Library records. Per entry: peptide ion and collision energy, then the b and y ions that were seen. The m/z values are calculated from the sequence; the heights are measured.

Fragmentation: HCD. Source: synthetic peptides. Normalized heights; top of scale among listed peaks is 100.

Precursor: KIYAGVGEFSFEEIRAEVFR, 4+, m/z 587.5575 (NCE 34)
```
  175.119/100.0 y1
  691.857/52.0 y11^2
  648.341/35.2 y10^2
  322.187/30.8 y2
  574.807/29.7 y9^2
  765.391/22.2 y12^2
  445.764/21.8 y7^2
  818.441/21.3 b8
  533.308/18.3 b5
  510.285/16.7 y8^2
  632.377/12.7 b6
  689.398/11.9 b7
  421.256/11.2 y3
  621.336/8.2 y5
  242.186/6.2 b2
  476.287/4.4 b4
```

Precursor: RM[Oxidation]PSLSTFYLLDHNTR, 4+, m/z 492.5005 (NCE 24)
```
  589.801/100.0 y9^2
  516.267/96.5 y8^2
  683.841/89.7 y11^2
  488.229/68.4 b4
  640.325/67.4 y10^2
  601.313/62.9 b5
  244.618/52.8 b4^2
  434.735/29.4 y7^2
  740.383/21.7 y12^2
  642.295/20.5 y5
  755.379/18.9 y6
  304.144/16.2 b2
  378.193/14.6 y6^2
  688.345/13.8 b6
  393.537/12.7 y9^3
  527.268/12.2 y4
  789.392/11.7 b7
  789.393/11.7 b13^2
  868.464/11.4 y7
  344.676/10.6 b6^2
  264.138/9.9 y4^2
  427.219/7.4 y10^3
  390.210/4.9 y3
  456.230/4.7 y11^3
  1031.527/4.5 y8
  301.160/3.6 b5^2
  175.119/3.5 y1
  936.461/3.4 b8
  344.514/2.9 y8^3
  276.167/2.7 y2
  321.651/2.7 y5^2
```

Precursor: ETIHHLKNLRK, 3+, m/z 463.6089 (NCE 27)
```
  523.323/100.0 y8^2
  579.865/81.2 y9^2
  454.793/79.1 y7^2
  530.341/56.4 y4
  621.857/46.2 b10^2
  630.388/34.6 y10^2
  658.436/18.9 y5
  386.264/17.2 y6^2
  329.722/16.5 y5^2
  416.298/9.0 y3
  908.579/8.9 y7
  771.520/8.7 y6
  231.098/7.7 b2
  265.674/6.6 y4^2
  481.241/4.5 b4
  147.113/2.8 y1
```

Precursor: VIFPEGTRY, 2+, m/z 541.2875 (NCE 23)
```
  435.211/100.0 y7^2
  722.347/76.4 y6
  213.160/48.1 b2
  869.415/46.0 y7
  361.677/33.1 y6^2
  360.228/18.5 b3
  625.294/4.0 y5
  496.251/3.1 y4
  182.081/1.8 y1
  982.499/1.6 y8
  491.753/1.2 y8^2
  450.751/0.8 b8^2
  900.494/0.5 b8
  457.281/0.5 b4
  586.324/0.4 b5
  439.230/0.4 y3
  338.182/0.3 y2
```

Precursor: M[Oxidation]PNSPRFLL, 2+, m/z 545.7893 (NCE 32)
```
  732.440/100.0 y6
  846.483/95.2 y7
  645.408/79.2 y5
  943.536/75.6 y8
  472.272/43.2 y8^2
  132.102/37.8 y1
  245.095/26.5 b2
  480.242/13.0 b8^2
  423.700/8.8 b7^2
  245.186/8.1 y2
  548.355/6.7 y4
  446.170/6.3 b4
  359.138/5.9 b3
  959.477/5.0 b8
  350.166/3.1 b6^2
  323.208/2.0 y5^2
```

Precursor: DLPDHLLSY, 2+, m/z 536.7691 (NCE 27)
```
  844.420/100.0 y7
  422.714/91.2 y7^2
  269.113/61.2 y2
  182.081/47.4 y1
  804.425/37.5 b7
  229.118/29.8 b2
  891.457/19.4 b8
  691.341/17.3 b6
  578.257/4.6 b5
  632.340/4.1 y5
  747.367/3.1 y6
  382.197/2.6 y3
  479.256/2.3 y8^2
  446.232/1.3 b8^2
  495.281/0.7 y4
  346.174/0.6 b6^2
  326.171/0.5 b3
  402.716/0.4 b7^2
```

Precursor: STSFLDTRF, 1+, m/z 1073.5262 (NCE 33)
```
  423.235/100.0 y3
  908.447/9.4 b8
  538.262/3.2 y4
  322.187/3.2 y2
  536.271/2.1 b5
  885.446/1.9 y7
  276.119/1.8 b3
  798.414/1.6 y6
  189.087/1.2 b2
  752.346/1.2 b7
```

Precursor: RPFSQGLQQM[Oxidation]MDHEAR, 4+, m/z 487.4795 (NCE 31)
```
  673.342/100.0 b6
  488.262/48.3 b4
  512.258/33.9 y4
  254.161/29.3 b2
  246.156/26.2 y2
  401.230/23.4 b3
  627.284/18.8 y5
  616.320/14.2 b5
  375.199/13.8 y3
  581.242/13.5 y9^2
  786.426/13.4 b7
  337.174/12.3 b6^2
  666.295/12.1 y11^2
  453.184/12.0 y7^2
  175.119/9.8 y1
  905.360/9.5 y7
  517.213/8.6 y8^2
  379.666/6.0 y6^2
  256.632/6.0 y4^2
  637.784/4.6 y10^2
  1033.419/4.5 y8
  393.716/4.1 b7^2
  314.146/3.3 y5^2
  308.664/2.8 b5^2
  387.831/0.9 y9^3
```

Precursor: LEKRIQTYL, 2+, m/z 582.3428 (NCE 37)
```
  921.552/100.0 y7
  768.473/68.1 b6
  1050.594/64.8 y8
  527.330/56.1 b4
  295.165/42.5 y2
  132.102/40.8 y1
  243.134/38.9 b2
  869.520/35.6 b7
  1032.584/32.7 b8
  793.457/32.0 y6
  435.264/18.3 b7^2
  640.414/14.1 b5
  525.801/11.1 y8^2
```

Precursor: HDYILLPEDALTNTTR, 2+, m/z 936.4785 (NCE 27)
```
  1117.548/100.0 y10
  755.409/49.3 b6
  642.325/36.8 b5
  253.093/28.6 b2
  529.241/27.9 b4
  1230.632/26.9 y11
  1343.717/23.7 y12
  416.156/19.2 b3
  1619.864/10.6 y14
  776.426/8.3 y7
  1456.801/7.2 y13
  1734.891/3.5 y15
  891.453/3.0 y8
  1020.496/1.9 y9
  175.119/1.7 y1
  592.305/1.6 y5
  491.256/1.3 b8^2
  491.257/1.3 y4
  377.214/1.0 y3
  705.389/1.0 y6
  559.278/0.7 y10^2
```